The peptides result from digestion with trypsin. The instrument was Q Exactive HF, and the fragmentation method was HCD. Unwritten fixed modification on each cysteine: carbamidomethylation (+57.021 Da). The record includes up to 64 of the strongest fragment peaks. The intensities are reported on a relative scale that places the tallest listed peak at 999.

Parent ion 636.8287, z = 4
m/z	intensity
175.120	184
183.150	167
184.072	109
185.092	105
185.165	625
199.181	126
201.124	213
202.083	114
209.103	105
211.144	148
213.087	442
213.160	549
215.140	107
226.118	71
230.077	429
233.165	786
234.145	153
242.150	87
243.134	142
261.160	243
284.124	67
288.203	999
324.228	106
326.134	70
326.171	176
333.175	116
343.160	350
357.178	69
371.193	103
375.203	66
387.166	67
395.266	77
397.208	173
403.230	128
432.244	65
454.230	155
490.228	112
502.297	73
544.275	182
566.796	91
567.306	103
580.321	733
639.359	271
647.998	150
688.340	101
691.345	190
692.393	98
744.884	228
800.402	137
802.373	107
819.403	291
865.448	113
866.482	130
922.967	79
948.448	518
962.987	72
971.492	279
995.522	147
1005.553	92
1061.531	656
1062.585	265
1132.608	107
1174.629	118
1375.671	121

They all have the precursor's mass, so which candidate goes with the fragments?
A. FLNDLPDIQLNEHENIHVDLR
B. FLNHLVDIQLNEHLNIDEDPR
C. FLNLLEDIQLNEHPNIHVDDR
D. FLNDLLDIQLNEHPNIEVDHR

Answer: A
The matched b and y ions number 18 for A, 4 for B, 3 for C and 6 for D.

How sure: 0.99
Interpreted peaks: 175.120: y1 | 233.165: a2 | 261.160: b2 | 288.203: y2 | 326.171: internal-DLP | 343.160: internal-LND | 357.178: internal-DIQ | 375.203: b3 | 403.230: y3 | 454.230: internal-PDIQ | 490.228: b4 | 502.297: y4 | 566.796: y9 2+ | 639.359: y5 | 647.998: y16 3+ | 688.340: y11 2+ | 744.884: y12 2+ | 800.402: y13-NH3 2+ | 865.448: y14 2+ | 866.482: y7 | 922.967: y15 2+ | 962.987: y16-NH3 2+ | 971.492: y16 2+ | 995.522: y8 | 1375.671: y11